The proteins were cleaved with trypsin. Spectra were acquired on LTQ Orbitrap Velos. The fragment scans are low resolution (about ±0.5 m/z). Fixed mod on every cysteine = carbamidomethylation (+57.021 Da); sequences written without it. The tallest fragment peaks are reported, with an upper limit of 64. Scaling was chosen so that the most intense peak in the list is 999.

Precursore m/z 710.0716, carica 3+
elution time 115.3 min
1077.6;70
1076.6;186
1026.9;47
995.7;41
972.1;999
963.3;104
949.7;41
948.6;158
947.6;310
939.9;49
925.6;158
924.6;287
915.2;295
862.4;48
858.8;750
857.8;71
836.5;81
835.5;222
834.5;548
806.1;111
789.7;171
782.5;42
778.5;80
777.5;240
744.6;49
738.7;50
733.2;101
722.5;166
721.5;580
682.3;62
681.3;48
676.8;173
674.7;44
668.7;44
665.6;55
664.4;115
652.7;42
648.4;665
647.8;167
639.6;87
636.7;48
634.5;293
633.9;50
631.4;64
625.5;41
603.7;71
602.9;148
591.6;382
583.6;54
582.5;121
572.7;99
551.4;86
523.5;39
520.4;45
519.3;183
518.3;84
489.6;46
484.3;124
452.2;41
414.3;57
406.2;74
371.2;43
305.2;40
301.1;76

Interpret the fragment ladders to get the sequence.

The precursor's neutral mass is 2127.193 Da, given m/z 710.0716 and charge 3+.

Start at 19.018 (water plus a proton) and follow the y series from the C-terminus:
y(n) 305.2: +286.2 = a stretch that the mass alone does not identify
y(n) 406.2: +101.0 = T
y(n) 519.3: +113.1 = L/I
y(n) 634.5: +115.2 = D
y(n) 721.5: +87.0 = S
y(n) 834.5: +113.0 = L/I
y(n) 947.6: +113.1 = L/I
y(n) 1076.6: +129.0 = E
Last y -> MH+ (whole peptide): 1051.6 = a stretch that the mass alone does not identify

The b ladder begins at 1.007 (a proton) and is read from the N-terminus:
b(n) 301.1: +300.1 = a gap (could be H + Y, or N + W, in either order)
b(n) 414.3: +113.2 = L/I
b(n) 551.4: +137.1 = H
b(n) 664.4: +113.0 = L/I
b(n) 777.5: +113.1 = L/I
b(n) 924.6: +147.1 = F

The complement of y 1076.6 lies 128.0 from b 924.6: K/Q

These steps get as far as <gap 300.1>LHLLF(K/Q)ELLSDLT<gap 286.2>, leaving the gaps open. L is written for L/I.

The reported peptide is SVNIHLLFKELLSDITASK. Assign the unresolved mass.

SVN weighs 300.143, for the gap of 300.1.
ASK weighs 286.164, for the gap of 286.2.
The whole peptide comes to 2127.194 Da, against 2127.193 measured.

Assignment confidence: confident, 99%
Assigned peaks: y3 = 305.2 | y4 = 406.2 | y5 = 519.3 | y6 = 634.5 | y7 = 721.5 | y8 = 834.5 | y9 = 947.6 | y10 = 1076.6 | y11 2+ = 602.9 | y12 2+ = 676.8 | y13 2+ = 733.2 | y14 2+ = 789.7 | y15 3+ = 572.7 | b3 = 301.1 | b4 = 414.3 | b5 = 551.4 | b6 = 664.4 | b7 = 777.5 | b8 = 924.6 | b10 2+ = 591.6 | b10-H2O 2+ = 582.5 | y5 isotope = 520.4 | b6 isotope = 665.6 | y7 isotope = 722.5 | b7 isotope = 778.5 | y8 isotope = 835.5 | b8 isotope = 925.6 | y9 isotope = 948.6 | y10 isotope = 1077.6